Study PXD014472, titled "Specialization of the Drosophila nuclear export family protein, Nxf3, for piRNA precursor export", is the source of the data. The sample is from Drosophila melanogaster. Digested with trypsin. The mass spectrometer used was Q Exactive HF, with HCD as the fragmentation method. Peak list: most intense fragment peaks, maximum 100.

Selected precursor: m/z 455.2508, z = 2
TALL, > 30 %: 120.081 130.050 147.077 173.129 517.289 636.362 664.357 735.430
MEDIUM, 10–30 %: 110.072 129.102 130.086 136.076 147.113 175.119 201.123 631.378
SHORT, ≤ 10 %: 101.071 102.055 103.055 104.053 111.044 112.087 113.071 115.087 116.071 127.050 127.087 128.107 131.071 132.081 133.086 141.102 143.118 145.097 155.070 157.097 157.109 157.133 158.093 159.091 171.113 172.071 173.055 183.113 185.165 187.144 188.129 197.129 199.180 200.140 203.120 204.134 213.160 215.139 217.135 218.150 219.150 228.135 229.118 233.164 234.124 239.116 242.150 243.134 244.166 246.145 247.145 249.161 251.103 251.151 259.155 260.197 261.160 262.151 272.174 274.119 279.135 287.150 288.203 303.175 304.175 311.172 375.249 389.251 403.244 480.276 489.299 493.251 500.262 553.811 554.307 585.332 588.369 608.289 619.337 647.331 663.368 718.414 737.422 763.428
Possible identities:
1. RFVNFVQ (confidence 95%)
Modified residues: none
Calculated mass: 908.4868 Da
Explained intensity: 53%
Protein's organism: Drosophila melanogaster
Peaks accounted for: 147.08 y1, 246.15 y2, 304.18 b2, 403.24 b3, 517.29 b4, 664.36 b5, 763.43 b6, 130.05 y1-NH3, 228.14 y2-H2O, 229.12 y2-NH3, 287.15 b2-NH3, 500.26 b4-NH3, 647.33 b5-NH3, 375.25 a3, 636.36 a5, 735.43 a6, 101.07 Q immonium, 112.09 R-NH3 immonium, 120.08 F immonium